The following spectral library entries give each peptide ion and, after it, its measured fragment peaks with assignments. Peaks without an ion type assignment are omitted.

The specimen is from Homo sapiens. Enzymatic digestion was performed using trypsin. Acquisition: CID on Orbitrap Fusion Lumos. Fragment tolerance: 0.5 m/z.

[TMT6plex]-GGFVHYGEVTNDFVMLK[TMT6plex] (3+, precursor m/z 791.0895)
364.38 20 b5(2+)
376.32 47 y1
377.30 10 y1 isotope
489.40 31 y2
539.03 53 b8(2+)
588.64 56 b9(2+)
590.35 13 b4
620.54 79 y3
621.50 33 y3 isotope
630.07 20 b10-H2O(2+)
719.50 32 y4
720.49 14 y4 isotope
727.44 19 b5
753.71 83 b12(2+)
827.31 100 b13(2+)
866.58 18 y5
867.67 26 b14-H2O(2+)
876.46 37 b14(2+)
941.91 14 b15(2+)
981.60 14 y6
982.66 10 y6 isotope
1095.73 12 y7
1196.75 17 y8
1295.68 26 y9
Confidence in the match: 99%

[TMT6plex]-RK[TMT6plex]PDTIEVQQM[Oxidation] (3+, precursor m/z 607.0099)
276.14 6 y2-H2O
277.14 6 y2-NH3
294.12 5 y2
404.21 3 y3-H2O
405.18 3 y3-NH3
478.34 27 b4(2+)
509.35 13 b9(3+)
521.19 2 y4
552.13 47 b10(3+)
585.82 100 b6(2+)
601.22 13 precursor-H2O(3+)
650.04 25 b7(2+)
699.56 28 b8(2+)
763.60 95 b9(2+)
827.63 56 b10(2+)
864.49 3 y7
Confidence in the match: 99%